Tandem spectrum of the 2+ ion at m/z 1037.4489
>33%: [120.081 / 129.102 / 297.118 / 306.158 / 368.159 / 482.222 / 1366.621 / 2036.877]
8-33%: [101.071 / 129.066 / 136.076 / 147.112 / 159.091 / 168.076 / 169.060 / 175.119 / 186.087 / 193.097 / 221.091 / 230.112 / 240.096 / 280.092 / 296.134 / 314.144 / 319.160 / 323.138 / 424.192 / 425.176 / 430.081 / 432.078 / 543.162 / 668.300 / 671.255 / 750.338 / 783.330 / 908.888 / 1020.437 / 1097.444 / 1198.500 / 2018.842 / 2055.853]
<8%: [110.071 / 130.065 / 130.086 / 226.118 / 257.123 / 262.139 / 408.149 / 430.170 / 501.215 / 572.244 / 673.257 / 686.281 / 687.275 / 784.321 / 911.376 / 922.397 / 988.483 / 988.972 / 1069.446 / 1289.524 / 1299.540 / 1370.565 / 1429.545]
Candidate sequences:
  QGQQFDATTWQDWYGDK, near certain, 99%
Chemical formula: C93H124N24O31; Theoretical neutral mass: 2072.8864 Da; Precursor error: -1.5 ppm; Bonds covered: 9 of 16; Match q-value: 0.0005; Measured neutral mass: 2072.883 Da
Identified fragments:
mz,ion
297.118,b3-NH3+
120.081,immonium F
129.102,y1-H2O+
482.222,y4+
314.144,b3+
425.176,b4-NH3+
319.160,y3+
668.300,y5+
101.071,a1+
221.091,int. YG
186.087,b2+
159.091,immonium W
783.330,y6+
168.076,b2-H2O+
147.112,y1+
136.076,immonium Y
169.060,b2-NH3+
1198.500,y9+
424.192,b4-H2O+
296.134,b3-H2O+
193.097,int. YG-CO
130.086,y1-NH3+
572.244,b5-NH3+
430.170,int. WQD
687.275,b6-NH3+
686.281,b6-H2O+
262.139,y2+
257.123,int. QQ

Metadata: The digestion used trypsin. Acquired on Q Exactive. Multiply charged fragments may be listed at their singly charged m/z, since the data were charge-deconvoluted.